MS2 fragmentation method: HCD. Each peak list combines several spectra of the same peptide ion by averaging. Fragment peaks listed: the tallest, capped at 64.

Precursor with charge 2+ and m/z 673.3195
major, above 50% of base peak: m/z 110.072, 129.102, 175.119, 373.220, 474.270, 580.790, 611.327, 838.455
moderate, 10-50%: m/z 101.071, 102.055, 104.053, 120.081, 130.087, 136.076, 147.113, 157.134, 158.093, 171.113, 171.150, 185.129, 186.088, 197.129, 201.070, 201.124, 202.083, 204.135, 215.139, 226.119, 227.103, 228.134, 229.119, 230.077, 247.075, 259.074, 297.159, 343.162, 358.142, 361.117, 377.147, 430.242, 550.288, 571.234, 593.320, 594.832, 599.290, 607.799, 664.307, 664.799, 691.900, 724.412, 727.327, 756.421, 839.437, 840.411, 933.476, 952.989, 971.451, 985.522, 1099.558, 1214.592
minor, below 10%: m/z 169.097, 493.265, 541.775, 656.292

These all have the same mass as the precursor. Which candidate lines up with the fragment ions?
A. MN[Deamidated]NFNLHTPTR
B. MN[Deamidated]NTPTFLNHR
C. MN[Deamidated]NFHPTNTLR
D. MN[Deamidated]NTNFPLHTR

Option A.

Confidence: 99%
Explained peaks:
175.119  y(1)
373.220  y(3)
474.270  y(4)
611.327  y(5)
724.412  y(6)
838.455  y(7)
985.522  y(8)
493.265  y(8) 2+
1099.558  y(9)
550.288  y(9) 2+
1214.592  y(10)
607.799  y(10) 2+
247.075  b(2)
361.117  b(3)
158.093  y(1)-NH3
593.320  y(5)-H2O
297.159  y(5)-H2O 2+
541.775  y(9)-NH3 2+
599.290  y(10)-NH3 2+
202.083  internal N[Deamidated]N-CO
228.134  internal NL
230.077  internal N[Deamidated]N
377.147  internal N[Deamidated]NF
104.053  M immonium
110.072  H immonium
120.081  F immonium